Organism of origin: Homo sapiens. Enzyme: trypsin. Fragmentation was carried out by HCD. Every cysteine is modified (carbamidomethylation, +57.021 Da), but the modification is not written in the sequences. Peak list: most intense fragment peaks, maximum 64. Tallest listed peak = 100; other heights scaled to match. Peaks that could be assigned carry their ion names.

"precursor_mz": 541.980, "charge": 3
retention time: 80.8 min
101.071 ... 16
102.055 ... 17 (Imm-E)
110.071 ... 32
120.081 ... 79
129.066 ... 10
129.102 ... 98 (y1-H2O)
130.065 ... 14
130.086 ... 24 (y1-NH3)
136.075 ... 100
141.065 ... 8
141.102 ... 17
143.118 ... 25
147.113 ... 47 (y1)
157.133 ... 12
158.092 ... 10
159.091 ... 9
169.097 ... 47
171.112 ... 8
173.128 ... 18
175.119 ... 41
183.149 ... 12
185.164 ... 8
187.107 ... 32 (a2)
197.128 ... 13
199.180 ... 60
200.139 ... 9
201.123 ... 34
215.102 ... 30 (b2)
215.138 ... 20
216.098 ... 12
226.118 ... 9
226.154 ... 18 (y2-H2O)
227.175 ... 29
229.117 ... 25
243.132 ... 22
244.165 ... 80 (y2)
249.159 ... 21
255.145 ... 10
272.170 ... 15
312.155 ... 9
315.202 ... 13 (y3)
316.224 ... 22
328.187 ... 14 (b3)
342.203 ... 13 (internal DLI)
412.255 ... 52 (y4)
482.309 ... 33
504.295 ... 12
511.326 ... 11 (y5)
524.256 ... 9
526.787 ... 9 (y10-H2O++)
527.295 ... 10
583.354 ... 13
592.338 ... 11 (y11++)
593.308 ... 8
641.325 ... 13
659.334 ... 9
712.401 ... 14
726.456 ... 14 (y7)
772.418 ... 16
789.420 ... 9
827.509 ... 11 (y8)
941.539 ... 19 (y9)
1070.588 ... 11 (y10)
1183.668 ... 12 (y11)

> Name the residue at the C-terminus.
That is lysine (K).

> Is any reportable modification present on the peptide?
No modifications to list.

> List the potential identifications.
VDLILENTSKVPAPK
Estimated probability: 99%
Alternatives: none close